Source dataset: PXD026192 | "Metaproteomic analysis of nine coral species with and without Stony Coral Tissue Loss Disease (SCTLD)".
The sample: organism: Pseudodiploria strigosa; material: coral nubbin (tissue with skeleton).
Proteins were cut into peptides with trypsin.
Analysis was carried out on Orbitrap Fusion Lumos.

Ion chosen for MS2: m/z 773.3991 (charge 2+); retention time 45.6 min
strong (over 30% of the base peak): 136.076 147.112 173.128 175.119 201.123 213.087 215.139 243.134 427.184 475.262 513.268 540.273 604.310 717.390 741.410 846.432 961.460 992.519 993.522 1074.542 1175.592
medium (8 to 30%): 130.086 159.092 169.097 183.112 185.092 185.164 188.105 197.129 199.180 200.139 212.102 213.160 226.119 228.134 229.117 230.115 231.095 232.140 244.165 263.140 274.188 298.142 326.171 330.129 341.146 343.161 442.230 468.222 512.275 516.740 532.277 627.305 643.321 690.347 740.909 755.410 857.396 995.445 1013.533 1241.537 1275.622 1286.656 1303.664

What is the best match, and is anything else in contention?
LEQTLDELEGSVGR
Estimated confidence: 90%

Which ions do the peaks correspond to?
175.119 = y1 +R, 232.140 = y2 +G, 475.262 = y5 +GSV, 604.310 = y6 +E, 717.390 = y7 +L, 846.432 = y8 +E, 961.460 = y9 +D, 1074.542 = y10 +L, 1175.592 = y11 +T, 243.134 = b2 +LE, 643.321 = y12-H2O²⁺, 215.139 = a2

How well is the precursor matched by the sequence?
The calculated value is m/z 773.3914, and the resulting error is +10.0 ppm.

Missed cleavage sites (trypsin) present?
No.